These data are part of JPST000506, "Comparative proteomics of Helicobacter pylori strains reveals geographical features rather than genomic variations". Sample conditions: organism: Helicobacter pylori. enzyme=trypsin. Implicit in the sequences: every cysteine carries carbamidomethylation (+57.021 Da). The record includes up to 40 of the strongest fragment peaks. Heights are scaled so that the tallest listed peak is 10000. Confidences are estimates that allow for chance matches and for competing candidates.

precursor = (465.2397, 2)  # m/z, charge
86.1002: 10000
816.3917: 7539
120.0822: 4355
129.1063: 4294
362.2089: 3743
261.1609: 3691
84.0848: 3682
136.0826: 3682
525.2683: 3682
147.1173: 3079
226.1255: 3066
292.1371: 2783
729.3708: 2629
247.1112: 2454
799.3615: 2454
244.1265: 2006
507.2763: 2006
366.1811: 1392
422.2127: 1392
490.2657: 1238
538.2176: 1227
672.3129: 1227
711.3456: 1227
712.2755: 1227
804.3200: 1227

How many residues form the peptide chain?
8 residues long.

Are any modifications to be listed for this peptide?
No modification to report.

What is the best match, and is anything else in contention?
ISGFYTNK
ID confidence: 0.99

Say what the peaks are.
86.10: imm(L/I)
120.08: imm(F)
147.12: y1
244.13: y2-NH3
261.16: y2
362.21: y3
525.27: y4
711.35: y6-H2O
729.37: y6
799.36: y7-NH3
816.39: y7